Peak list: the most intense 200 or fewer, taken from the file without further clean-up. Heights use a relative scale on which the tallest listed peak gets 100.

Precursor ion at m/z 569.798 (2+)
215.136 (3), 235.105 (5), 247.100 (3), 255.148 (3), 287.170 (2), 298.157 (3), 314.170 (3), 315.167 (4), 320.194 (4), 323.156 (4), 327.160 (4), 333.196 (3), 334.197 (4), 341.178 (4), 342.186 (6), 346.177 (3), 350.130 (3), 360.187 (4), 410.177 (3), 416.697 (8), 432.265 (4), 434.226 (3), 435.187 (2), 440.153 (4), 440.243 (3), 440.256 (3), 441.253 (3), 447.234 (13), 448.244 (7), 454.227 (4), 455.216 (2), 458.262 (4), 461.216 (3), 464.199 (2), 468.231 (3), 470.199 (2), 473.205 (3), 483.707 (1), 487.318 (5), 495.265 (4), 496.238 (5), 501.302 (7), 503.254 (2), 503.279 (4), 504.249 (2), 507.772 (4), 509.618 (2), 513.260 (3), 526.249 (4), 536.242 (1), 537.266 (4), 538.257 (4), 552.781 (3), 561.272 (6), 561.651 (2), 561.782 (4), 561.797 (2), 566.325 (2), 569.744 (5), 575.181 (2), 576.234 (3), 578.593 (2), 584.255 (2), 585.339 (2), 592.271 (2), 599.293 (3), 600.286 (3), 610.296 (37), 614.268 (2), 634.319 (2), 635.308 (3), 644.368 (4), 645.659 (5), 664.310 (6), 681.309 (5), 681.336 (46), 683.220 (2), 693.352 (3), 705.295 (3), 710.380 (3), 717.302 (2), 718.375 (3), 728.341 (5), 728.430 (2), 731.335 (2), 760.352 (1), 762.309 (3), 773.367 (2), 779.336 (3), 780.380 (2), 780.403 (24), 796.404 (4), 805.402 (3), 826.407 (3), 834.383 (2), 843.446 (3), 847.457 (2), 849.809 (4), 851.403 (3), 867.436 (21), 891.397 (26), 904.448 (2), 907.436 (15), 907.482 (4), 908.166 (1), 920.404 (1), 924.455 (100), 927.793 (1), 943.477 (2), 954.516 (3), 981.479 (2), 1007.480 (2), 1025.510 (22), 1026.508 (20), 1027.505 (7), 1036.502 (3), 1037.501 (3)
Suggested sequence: LTGSVAYNWK
ID confidence: 0.99
Other candidates: n/a
Formula: C53H79N13O15 | Calculated monoisotopic mass: 1137.5819 Da | Intensity explained: 52% | Bond coverage: 8 of 9 | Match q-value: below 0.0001 | Measured neutral mass: 1137.581 Da
Annotation:
- y2 +WK, 333.196
- y3 +N, 447.234
- y4 +Y, 610.296
- y5 +A, 681.336
- y5++, 341.178
- y6 +V, 780.403
- y7 +S, 867.436
- y7++, 434.226
- y8 +G, 924.455
- y9 +T, 1025.510
- y9++, 513.260
- b2 +LT, 215.136
- b5 +GSV, 458.262
- y5-NH3, 664.310
- y8-NH3, 907.436
- y8-NH3++, 454.227
- y9-H2O, 1007.480
- y9-H2O++, 504.249
- b5-H2O, 440.256
- internal-GSVA, 315.167
- y9 isotope, 1026.508
- y9 2nd isotope, 1027.505
Likely interfering peptide: VM(ox)YEFYNR [z=2] - b3 410.177, y4 599.293, y5 728.341, y6 891.397

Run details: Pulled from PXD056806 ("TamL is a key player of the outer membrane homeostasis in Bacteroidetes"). This sample is of Flavobacterium johnsoniae origin. The sample: medium: CYE medium. The enzyme used for digestion was trypsin. Instrument of acquisition: timsTOF Pro.